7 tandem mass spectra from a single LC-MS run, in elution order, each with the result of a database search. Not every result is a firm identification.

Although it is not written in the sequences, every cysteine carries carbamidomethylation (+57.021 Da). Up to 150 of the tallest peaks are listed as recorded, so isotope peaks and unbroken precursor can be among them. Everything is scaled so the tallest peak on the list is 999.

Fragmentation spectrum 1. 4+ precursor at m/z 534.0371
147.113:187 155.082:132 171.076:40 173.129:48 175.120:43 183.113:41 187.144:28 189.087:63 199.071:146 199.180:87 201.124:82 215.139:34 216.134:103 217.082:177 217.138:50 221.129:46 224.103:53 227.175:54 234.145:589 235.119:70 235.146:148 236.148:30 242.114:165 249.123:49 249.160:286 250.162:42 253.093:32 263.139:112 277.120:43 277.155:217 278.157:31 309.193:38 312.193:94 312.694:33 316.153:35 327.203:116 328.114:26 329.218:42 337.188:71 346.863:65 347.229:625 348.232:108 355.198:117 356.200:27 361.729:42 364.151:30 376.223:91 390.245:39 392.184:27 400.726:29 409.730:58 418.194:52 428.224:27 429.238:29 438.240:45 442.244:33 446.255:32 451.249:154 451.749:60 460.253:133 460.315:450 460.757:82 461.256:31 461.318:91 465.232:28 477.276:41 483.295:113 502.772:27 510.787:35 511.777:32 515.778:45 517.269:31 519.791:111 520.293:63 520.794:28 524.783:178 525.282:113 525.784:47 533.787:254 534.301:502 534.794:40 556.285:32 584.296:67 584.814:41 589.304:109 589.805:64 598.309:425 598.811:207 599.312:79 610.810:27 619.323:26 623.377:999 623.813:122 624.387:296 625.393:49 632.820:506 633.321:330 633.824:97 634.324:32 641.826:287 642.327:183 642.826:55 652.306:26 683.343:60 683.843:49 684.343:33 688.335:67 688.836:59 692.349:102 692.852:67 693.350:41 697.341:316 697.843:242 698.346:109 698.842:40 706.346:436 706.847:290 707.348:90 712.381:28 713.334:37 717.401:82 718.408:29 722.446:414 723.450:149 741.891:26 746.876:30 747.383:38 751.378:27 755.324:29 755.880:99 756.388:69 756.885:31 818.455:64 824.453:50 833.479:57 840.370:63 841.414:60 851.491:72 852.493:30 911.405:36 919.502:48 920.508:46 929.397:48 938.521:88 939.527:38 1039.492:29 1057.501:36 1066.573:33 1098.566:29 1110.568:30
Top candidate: no peptide assigned

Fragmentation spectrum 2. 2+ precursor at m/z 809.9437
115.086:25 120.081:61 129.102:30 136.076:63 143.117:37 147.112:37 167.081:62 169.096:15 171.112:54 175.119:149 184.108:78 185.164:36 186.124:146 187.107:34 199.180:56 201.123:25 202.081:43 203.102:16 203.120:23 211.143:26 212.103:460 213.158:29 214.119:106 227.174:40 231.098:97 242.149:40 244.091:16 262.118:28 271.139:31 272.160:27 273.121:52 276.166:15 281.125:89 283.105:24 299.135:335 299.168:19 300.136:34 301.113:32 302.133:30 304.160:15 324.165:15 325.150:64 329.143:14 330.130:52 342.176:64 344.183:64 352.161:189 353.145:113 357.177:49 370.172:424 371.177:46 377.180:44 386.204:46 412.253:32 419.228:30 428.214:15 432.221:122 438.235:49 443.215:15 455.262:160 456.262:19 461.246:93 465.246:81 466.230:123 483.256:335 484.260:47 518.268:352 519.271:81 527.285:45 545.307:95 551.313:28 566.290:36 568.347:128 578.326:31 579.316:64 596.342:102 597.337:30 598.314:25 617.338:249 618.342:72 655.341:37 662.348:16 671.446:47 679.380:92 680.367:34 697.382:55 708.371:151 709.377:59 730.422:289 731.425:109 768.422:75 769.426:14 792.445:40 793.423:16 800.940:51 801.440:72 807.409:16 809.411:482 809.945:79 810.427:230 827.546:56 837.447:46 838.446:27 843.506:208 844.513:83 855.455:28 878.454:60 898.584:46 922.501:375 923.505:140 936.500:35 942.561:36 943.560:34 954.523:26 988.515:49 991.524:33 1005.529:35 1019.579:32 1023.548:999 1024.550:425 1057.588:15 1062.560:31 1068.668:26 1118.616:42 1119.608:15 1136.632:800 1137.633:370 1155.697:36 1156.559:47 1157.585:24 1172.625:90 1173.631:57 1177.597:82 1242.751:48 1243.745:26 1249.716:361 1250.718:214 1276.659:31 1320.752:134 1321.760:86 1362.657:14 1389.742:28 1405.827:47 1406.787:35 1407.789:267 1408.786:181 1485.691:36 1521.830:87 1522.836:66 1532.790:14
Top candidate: no reliable match

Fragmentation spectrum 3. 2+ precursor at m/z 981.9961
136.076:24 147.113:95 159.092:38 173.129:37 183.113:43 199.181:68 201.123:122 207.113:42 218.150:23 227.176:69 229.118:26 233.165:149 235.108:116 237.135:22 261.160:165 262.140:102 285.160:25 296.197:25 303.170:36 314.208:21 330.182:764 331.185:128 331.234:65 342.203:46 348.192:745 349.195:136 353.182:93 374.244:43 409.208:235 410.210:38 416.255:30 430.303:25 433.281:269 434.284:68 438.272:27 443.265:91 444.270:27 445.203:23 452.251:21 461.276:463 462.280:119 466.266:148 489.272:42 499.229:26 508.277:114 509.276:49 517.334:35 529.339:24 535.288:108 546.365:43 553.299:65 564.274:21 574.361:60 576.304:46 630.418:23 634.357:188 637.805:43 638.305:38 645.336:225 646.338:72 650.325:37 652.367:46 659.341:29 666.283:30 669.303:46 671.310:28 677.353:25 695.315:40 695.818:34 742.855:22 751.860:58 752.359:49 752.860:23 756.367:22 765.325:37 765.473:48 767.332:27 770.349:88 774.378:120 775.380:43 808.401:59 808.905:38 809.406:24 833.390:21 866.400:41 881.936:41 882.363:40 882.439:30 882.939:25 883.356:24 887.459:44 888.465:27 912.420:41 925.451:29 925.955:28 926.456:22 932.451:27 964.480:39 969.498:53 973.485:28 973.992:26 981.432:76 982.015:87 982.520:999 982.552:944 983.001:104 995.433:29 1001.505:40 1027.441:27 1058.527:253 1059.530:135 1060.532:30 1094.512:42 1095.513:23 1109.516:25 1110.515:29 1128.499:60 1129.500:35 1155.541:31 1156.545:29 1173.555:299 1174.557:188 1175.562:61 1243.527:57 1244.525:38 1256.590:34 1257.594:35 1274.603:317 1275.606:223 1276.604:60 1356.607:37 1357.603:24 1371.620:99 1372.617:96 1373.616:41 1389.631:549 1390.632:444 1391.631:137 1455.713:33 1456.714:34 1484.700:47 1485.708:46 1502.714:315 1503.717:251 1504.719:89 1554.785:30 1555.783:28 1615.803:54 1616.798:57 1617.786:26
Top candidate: no confident match

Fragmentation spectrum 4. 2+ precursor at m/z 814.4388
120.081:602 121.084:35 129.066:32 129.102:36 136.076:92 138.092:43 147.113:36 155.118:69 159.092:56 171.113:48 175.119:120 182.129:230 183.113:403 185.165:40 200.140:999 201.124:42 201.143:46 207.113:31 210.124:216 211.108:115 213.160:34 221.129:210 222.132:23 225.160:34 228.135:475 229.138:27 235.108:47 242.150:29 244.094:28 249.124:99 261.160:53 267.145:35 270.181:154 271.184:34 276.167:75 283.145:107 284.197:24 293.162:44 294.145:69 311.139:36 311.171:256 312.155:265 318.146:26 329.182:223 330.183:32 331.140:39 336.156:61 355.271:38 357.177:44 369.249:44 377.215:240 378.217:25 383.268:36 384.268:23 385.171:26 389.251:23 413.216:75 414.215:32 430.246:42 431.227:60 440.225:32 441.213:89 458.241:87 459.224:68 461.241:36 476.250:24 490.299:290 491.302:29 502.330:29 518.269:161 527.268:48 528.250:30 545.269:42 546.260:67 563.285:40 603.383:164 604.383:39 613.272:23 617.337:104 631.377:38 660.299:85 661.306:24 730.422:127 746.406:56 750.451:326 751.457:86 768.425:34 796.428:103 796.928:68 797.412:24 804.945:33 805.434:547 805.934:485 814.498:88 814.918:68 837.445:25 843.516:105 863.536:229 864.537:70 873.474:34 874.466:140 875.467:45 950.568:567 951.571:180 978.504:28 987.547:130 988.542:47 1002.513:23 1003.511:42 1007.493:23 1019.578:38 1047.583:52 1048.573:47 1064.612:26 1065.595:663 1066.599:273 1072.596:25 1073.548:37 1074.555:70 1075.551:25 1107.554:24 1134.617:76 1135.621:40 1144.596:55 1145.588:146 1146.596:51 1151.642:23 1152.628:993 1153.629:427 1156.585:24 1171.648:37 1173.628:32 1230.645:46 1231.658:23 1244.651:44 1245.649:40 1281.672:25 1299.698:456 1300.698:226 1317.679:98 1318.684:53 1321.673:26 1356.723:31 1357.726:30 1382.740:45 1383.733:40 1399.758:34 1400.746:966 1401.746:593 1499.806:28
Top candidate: no peptide assigned
Some peaks fit a peptide that may have been co-isolated: IGVLVAAEGANEELIK [z=2] - y1 147.113, b2 171.113, b3 270.181, b4 383.268, y4 502.330, y8 873.474, y9 1002.513, y10 1073.548, y11 1144.596, y13 1356.723

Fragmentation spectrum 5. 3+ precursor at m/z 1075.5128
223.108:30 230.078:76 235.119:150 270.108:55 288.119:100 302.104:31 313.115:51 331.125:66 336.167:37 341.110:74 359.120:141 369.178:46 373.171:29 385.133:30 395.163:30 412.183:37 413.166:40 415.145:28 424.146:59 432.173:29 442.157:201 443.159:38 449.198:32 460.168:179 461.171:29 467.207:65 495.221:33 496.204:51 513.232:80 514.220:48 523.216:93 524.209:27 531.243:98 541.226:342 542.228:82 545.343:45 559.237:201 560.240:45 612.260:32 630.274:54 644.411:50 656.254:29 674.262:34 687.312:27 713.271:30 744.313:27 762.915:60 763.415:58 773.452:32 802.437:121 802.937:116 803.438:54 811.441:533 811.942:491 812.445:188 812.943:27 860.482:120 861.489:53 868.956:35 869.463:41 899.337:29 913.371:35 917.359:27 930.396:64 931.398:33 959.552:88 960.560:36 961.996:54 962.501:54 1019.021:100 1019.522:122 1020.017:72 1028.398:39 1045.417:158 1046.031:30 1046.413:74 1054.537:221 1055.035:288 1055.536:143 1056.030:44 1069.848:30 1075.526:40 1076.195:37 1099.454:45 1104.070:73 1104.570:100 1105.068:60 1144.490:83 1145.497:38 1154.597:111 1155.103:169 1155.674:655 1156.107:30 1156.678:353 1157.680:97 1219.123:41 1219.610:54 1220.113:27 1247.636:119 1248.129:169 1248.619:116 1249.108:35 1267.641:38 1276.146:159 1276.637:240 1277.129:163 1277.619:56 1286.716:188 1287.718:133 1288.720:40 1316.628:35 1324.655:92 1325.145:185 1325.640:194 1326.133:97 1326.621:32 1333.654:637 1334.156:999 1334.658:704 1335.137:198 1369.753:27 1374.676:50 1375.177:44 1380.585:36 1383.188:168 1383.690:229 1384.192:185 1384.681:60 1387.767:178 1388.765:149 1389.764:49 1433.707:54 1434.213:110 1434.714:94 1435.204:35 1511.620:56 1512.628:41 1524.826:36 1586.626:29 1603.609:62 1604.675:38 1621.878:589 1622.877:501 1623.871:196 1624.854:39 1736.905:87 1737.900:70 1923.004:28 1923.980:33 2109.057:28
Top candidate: unassigned

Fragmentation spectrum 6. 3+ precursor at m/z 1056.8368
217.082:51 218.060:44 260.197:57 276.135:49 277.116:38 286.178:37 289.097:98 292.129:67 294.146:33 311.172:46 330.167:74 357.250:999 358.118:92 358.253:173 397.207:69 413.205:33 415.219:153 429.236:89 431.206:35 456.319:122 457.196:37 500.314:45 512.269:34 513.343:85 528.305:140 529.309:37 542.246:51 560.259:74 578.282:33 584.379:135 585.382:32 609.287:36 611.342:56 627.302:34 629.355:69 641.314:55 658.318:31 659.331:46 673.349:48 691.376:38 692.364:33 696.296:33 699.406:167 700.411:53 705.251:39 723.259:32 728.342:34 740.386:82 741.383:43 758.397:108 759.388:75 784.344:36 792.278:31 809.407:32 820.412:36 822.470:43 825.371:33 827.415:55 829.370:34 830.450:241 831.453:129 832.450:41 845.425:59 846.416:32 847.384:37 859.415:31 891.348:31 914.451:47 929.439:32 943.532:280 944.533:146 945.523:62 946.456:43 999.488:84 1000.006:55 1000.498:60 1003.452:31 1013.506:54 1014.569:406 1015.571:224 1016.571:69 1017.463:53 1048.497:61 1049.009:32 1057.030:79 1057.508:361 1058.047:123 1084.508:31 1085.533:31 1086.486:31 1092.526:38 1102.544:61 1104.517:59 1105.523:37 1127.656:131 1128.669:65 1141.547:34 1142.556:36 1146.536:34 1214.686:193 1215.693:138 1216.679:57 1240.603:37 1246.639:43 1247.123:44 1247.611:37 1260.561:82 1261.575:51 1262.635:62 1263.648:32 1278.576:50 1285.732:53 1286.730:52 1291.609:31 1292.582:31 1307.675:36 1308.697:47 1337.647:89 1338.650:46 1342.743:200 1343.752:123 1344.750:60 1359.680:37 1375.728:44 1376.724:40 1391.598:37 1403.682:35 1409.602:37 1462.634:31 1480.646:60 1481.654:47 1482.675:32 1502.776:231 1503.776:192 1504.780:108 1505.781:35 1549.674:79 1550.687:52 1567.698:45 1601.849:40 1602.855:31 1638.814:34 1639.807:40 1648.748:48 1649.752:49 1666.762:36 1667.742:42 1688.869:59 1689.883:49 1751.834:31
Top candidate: unknown

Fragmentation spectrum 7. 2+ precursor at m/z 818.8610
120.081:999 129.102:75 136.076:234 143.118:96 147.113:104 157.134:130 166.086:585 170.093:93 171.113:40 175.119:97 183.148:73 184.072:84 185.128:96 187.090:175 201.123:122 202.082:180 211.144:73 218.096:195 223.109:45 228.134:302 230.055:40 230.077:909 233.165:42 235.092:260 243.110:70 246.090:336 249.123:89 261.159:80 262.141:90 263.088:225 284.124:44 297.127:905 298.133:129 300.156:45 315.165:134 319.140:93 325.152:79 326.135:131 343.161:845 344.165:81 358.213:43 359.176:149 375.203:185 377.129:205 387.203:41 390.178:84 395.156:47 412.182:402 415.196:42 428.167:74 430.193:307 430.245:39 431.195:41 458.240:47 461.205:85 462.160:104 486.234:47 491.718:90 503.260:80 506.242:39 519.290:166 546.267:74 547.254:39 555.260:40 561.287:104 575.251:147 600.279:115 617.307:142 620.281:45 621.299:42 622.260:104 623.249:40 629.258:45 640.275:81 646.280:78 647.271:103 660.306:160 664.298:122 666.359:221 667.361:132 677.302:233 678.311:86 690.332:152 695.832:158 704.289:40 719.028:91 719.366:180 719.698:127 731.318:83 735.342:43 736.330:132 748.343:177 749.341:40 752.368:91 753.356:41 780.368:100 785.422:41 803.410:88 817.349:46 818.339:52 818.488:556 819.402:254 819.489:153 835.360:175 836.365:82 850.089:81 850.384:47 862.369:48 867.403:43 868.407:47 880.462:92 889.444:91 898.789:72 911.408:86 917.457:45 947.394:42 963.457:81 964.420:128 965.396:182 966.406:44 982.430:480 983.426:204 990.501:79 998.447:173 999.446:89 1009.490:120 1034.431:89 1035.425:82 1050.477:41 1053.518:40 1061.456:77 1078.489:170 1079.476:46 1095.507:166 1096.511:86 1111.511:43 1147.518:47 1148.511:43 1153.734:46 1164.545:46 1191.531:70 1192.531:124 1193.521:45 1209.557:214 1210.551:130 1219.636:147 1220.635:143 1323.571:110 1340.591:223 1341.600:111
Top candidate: unidentified

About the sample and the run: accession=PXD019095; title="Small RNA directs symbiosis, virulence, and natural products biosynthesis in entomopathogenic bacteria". Sample: Photorhabdus laumondii. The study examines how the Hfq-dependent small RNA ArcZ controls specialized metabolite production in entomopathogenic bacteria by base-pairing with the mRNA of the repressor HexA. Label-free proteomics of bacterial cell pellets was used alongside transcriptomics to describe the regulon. The peptides come from proteins digested with trypsin. Acquired on Q Exactive.